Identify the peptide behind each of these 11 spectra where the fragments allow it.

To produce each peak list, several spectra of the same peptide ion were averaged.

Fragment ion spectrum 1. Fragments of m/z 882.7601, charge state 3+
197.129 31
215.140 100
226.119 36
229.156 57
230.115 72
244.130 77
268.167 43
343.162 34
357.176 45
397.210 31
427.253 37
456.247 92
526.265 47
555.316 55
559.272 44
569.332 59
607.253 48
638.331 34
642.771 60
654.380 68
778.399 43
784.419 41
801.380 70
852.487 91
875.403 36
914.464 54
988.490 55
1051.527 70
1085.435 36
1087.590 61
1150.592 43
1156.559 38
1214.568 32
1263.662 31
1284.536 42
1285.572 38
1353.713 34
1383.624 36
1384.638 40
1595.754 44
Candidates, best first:
* MFDRYDAGEQAVLVHIYFTQDK, probability 90%
Intensity explained: 29%
Assignments:
801.38,y6
914.46,y7
1051.53,y8
526.27,y8^2+
1150.59,y9
1085.44,b9
607.25,b10^2+
1284.54,b11
642.77,b11^2+
1595.75,b14
244.13,y2-H2O

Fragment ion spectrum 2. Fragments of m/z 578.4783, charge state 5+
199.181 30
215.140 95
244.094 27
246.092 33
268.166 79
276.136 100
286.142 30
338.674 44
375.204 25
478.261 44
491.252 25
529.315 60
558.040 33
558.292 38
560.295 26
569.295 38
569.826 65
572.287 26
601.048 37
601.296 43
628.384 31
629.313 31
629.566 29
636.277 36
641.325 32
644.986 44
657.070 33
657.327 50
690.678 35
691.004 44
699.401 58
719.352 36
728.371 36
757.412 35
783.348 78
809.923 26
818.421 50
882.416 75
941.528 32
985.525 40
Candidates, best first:
* MNELM(ox)ALHTGQSLEQIERDTERDR, probability 60%
* another sequence or form, probability 40%
Assignments:
338.67,y5^2+
644.99,y16^3+
690.68,y17^3+
728.37,y18^3+
246.09,b2
691.00,y17^3+ iso1

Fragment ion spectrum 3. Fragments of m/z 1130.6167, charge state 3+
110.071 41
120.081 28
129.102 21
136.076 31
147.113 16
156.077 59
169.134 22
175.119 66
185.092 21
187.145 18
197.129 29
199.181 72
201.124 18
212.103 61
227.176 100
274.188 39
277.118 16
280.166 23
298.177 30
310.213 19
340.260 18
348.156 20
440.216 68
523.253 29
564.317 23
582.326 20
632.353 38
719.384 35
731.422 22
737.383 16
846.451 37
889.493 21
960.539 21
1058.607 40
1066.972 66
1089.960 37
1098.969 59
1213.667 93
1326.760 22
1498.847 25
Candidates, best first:
* LLLTTYFEGVTPNLDTITALPVQGLHVDLVH, probability 90%
Intensity explained: 63%
Assignments:
156.08,y1
582.33,y5
719.38,y6
889.49,y8
1213.67,y11
1326.76,y12
1498.85,y14
227.18,b2
340.26,b3
564.32,y5-H2O
199.18,a2
169.13,internal-PV-CO
197.13,internal-PV
201.12,internal-VT
212.10,internal-PN
277.12,internal-FE
280.17,internal-VTP-H2O
298.18,internal-VTP
310.21,internal-LPV
440.22,internal-PNLD
632.35,internal-PVQGLH
110.07,imm H
120.08,imm F
136.08,imm Y

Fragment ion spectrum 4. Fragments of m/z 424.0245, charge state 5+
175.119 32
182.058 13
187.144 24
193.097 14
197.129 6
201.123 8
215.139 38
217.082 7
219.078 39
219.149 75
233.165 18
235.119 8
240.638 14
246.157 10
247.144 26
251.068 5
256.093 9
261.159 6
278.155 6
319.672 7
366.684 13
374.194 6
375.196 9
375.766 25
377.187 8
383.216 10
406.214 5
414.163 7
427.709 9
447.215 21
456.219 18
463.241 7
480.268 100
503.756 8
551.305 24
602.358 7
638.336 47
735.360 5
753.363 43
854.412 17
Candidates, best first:
* LVASGFN(deam)RVFLGTDSAPHAR, probability 90%
Intensity explained: 69%
Assignments:
175.12,y1
246.16,y2
383.22,y3
480.27,y4
240.64,y4^2+
551.31,y5
638.34,y6
319.67,y6^2+
753.36,y7
377.19,y7^2+
854.41,y8
427.71,y8^2+
456.22,y9^2+
463.24,y4-NH3
735.36,y7-H2O
447.22,y9-H2O^2+
503.76,y10-H2O^2+
217.08,internal-TD
219.15,internal-VF-CO
233.17,internal-FL-CO
235.12,internal-PH
247.14,internal-VF
261.16,internal-FL

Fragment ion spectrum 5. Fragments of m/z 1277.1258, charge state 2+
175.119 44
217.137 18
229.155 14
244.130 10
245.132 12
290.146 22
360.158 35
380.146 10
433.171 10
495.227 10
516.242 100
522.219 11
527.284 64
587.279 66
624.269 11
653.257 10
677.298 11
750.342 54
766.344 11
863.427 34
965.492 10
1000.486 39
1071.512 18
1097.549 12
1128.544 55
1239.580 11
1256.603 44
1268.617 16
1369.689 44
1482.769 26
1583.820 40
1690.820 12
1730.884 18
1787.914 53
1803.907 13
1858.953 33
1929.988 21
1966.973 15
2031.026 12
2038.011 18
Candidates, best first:
* MIDYTAAGFTLLQGAHLYAPEDR, probability 99%
Intensity explained: 85%
Assignments:
175.12,y1
290.15,y2
516.24,y4
587.28,y5
750.34,y6
863.43,y7
1000.49,y8
1128.54,y10
1256.60,y11
1369.69,y12
1583.82,y14
1730.88,y15
1787.91,y16
1858.95,y17
1929.99,y18
965.49,y18^2+
2031.03,y19
1097.55,y20^2+
245.13,b2
360.16,b3
624.27,b5
766.34,b7
1690.82,b16
1803.91,b17
1966.97,b18
2038.01,b19
1239.58,y11-NH3
677.30,b6-H2O
217.14,a2
1268.62,precursor-NH3^2+
244.13,internal-TAA
380.15,internal-DYT

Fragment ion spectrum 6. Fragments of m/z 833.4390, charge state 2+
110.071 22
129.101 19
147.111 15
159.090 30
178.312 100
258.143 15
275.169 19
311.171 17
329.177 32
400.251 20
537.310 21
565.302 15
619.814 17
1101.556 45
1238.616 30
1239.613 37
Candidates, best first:
* LTNVHGLNLENWQK, probability 90%
Intensity explained: 74%
Assignments:
147.11,y1
275.17,y2
1101.56,y9
1238.62,y10
619.81,y10^2+
329.18,b3
565.30,b5
129.10,y1-H2O
258.14,y2-NH3
311.17,b3-H2O
537.31,a5
110.07,imm H
159.09,imm W
1239.61,y10 iso1

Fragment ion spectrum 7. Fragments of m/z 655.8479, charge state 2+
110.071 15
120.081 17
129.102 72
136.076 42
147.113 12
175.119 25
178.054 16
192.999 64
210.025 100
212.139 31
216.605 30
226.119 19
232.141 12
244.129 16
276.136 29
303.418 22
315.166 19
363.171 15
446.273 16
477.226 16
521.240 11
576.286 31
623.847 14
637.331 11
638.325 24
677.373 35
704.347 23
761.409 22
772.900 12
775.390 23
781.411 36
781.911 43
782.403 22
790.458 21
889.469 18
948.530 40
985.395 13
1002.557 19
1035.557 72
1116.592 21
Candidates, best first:
* M(ox)KSSAIFINAGR, probability 99%
Intensity explained: 29%
Assignments:
175.12,y1
232.14,y2
677.37,y6
790.46,y7
948.53,y9
1035.56,y10
276.14,b2
363.17,b3
521.24,b5
212.14,b2-CH4SO
623.85,precursor-CH4SO^2+
120.08,imm F

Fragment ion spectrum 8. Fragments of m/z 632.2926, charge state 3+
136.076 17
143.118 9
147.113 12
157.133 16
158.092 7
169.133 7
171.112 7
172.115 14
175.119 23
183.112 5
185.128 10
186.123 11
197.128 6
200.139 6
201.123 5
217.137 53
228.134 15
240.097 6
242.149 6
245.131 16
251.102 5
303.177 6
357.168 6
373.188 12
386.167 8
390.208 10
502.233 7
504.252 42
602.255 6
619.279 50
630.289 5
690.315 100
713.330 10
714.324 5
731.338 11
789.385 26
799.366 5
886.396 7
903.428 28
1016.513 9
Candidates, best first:
* MIQEQTM(ox)LN(deam)VADNSGAR, probability 98%
Intensity explained: 70%
Assignments:
175.12,y1
303.18,y3
390.21,y4
504.25,y5
619.28,y6
690.32,y7
789.39,y8
245.13,b2
373.19,b3
502.23,b4
630.29,b5
731.34,b6
158.09,y1-NH3
602.26,y6-NH3
886.40,y9-H2O
713.33,b6-H2O
217.14,a2
143.12,internal-VA-CO
171.11,internal-VA
242.15,internal-IQ
386.17,internal-QEQ
714.32,b6-H2O iso1

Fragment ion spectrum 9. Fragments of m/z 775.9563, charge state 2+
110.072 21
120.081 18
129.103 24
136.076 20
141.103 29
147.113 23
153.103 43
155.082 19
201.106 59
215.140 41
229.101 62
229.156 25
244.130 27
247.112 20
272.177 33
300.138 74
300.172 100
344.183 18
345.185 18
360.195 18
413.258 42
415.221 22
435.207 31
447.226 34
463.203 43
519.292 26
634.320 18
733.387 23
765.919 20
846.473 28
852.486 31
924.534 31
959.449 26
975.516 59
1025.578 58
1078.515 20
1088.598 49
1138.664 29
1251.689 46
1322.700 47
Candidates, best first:
* LWLITGAATHVQLK, probability 90%
Intensity explained: 28%
Assignments:
147.11,y1
924.53,y9
1025.58,y10
1138.66,y11
300.17,b2
413.26,b3
129.10,y1-H2O
272.18,a2
244.13,internal-AAT
110.07,imm H

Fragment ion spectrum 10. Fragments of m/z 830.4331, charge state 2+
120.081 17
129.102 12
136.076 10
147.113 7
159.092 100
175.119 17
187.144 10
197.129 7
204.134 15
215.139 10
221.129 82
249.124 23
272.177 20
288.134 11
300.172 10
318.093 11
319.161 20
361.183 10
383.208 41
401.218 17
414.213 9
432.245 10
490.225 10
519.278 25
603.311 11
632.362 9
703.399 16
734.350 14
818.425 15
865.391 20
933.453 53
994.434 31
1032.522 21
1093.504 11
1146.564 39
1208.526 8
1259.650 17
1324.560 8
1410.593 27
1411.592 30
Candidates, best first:
* LTWLNVN(deam)DALSIDGK, probability 99%
Intensity explained: 59%
Assignments:
147.11,y1
204.13,y2
319.16,y3
432.25,y4
519.28,y5
632.36,y6
703.40,y7
818.43,y8
933.45,y9
1032.52,y10
1146.56,y11
1259.65,y12
215.14,b2
401.22,b3
129.10,y1-H2O
197.13,b2-H2O
383.21,b3-H2O
187.14,a2
272.18,internal-WL-CO
288.13,internal-TW
300.17,internal-WL
414.21,internal-WLN
159.09,imm W

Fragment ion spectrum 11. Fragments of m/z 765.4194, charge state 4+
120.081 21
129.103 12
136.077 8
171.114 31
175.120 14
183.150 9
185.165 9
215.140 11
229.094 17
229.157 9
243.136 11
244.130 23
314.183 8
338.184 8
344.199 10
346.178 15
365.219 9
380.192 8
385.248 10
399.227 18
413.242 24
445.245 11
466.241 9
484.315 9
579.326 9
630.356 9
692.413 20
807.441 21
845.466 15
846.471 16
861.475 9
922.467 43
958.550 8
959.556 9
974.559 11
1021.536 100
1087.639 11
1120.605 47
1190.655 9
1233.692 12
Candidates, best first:
* LN(deam)LVLDTIDTAIN(deam)KLGELVVDDLLQYR, probability 90%
Intensity explained: 63%
Assignments:
175.12,y1
338.18,y2
466.24,y3
579.33,y4
692.41,y5
807.44,y6
922.47,y7
1021.54,y8
1120.61,y9
1233.69,y10
630.36,y16^3+
171.11,internal-LG
215.14,internal-TI
243.14,internal-EL
244.13,internal-N(deam)K
399.23,internal-GELV
413.24,internal-LGEL
136.08,imm Y

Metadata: The sample was obtained from Escherichia coli. Fragmentation = HCD.